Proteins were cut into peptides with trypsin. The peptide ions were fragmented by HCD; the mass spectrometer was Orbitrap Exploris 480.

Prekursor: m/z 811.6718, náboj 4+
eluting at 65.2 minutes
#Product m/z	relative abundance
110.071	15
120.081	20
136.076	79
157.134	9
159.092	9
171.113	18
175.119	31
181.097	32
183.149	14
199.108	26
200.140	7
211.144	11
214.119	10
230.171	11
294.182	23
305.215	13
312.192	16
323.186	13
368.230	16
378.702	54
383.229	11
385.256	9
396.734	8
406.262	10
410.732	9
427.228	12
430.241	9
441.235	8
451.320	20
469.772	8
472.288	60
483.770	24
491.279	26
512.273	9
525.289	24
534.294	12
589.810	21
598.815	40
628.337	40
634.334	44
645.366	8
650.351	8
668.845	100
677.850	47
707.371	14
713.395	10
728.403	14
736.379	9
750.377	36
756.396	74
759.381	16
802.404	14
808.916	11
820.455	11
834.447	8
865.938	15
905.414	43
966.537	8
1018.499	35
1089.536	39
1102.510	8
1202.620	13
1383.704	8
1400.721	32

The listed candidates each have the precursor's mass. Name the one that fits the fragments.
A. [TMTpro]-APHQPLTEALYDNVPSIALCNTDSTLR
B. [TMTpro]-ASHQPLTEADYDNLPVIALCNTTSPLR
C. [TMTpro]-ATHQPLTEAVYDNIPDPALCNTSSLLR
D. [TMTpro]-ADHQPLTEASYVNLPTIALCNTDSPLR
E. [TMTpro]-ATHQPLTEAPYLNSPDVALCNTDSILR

Answer: D
Matched b and y fragment ions: 2 for A, 7 for B, 1 for C, 23 for D and 2 for E.

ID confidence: high, 99%
Matched peaks:
mz,ion
110.071,H immonium
136.076,Y immonium
171.113,int. PT-CO
175.119,y1
181.097,int. PT-H2O
183.149,int. PL-CO
199.108,int. PT
211.144,int. PL
214.119,int. VN
294.182,int. PLT-H2O
305.215,intact tag
312.192,int. PLT
368.230,y3-NH3
378.702,b4++
383.229,int. PTIA
385.256,y3
427.228,b5++
441.235,int. PLTE
472.288,y4
483.770,b6++
491.279,b2
512.273,int. PLTEA
525.289,b7-H2O++
534.294,b7++
589.810,b8-H2O++
598.815,b8++
628.337,b3
634.334,b9++
668.845,b10-H2O++
677.850,b10++
728.403,a4
750.377,b11-H2O++
756.396,b4
759.381,b11++
802.404,y7
808.916,b12++
865.938,b13++
905.414,y8
966.537,b6
1018.499,y9
1089.536,y10
1202.620,y11
1383.704,y13-NH3
1400.721,y13